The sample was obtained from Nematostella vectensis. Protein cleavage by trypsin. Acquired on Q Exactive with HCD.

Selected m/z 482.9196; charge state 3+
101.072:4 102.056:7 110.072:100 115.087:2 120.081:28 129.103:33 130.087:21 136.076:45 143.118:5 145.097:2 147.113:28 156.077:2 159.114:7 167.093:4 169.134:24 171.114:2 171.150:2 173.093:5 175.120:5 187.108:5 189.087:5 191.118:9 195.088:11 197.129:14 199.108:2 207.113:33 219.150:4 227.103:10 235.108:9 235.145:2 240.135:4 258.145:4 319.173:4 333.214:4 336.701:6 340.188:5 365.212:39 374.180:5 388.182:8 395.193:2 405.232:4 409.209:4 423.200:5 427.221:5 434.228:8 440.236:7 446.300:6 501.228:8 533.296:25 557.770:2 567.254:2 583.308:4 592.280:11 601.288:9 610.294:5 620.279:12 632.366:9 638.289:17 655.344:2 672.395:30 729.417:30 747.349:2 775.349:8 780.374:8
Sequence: HGIN[+0.9840]GSAHPELSVK
Reliability: secure, 98%
Calculated monoisotopic mass: 1445.7263 Da; Mass error: +7.4 ppm; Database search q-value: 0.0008; From protein: Programmed cell death protein 4 (NEMVEDRAFT_v1g233387, A7SMV1); Location: 52-65; Measured neutral mass: 1445.737 Da
Ions assigned: 102.056 Imm-E; 110.072 Imm-H; 129.103 y1-18; 130.087 y1-17; 143.118 GI-28 internal; 147.113 y1; 159.114 SV-28 internal; 167.093 a2; 171.114 GI internal; 187.108 SV internal; 195.088 b2; 199.108 PE-28 internal; 227.103 PE internal; 333.214 y3; 336.701 y6^2; 340.188 PEL internal; 388.182 b8^2; 405.232 y7^2; 423.200 b4; 427.221 PELS internal; 446.300 y4; 501.228 b10^2; 557.770 b11^2; 567.254 b6; 592.280 b12-18^2; 601.288 b12^2; 610.294 a7; 620.279 b7-18; 638.289 b7; 655.344 y13^2; 672.395 y6; 775.349 b8